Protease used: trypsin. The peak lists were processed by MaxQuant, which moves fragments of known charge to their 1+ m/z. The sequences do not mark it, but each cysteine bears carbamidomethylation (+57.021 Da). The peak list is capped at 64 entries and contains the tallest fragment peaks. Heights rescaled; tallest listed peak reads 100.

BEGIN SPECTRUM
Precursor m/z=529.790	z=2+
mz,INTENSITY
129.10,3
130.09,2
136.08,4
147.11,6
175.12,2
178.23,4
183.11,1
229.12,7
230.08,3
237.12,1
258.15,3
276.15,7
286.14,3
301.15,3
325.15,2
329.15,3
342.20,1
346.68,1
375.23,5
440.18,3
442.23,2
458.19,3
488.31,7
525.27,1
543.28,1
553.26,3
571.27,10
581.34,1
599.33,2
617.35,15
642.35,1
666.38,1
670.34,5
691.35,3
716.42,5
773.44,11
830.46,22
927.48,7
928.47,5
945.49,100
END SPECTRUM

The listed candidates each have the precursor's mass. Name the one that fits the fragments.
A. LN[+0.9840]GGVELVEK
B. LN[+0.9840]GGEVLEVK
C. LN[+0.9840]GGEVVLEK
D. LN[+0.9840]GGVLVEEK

LN[+0.9840]GGVELVEK, candidate A.

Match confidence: secure, 99%
Fragment ions:
ion	m/z
y1-H2O	129.10
y1-NH3	130.09
y1	147.11
b2	229.12
int N[+0.9840]GG	230.08
a3	258.15
y2	276.15
b3	286.14
b4-H2O	325.15
int N[+0.9840]GGV	329.15
int VEL	342.20
y3	375.23
b5	442.23
y4	488.31
a6	543.28
b6-H2O	553.26
b6	571.27
y5	617.35
y6	716.42
y7	773.44
y8	830.46
y9-H2O	927.48
y9-NH3	928.47
y9	945.49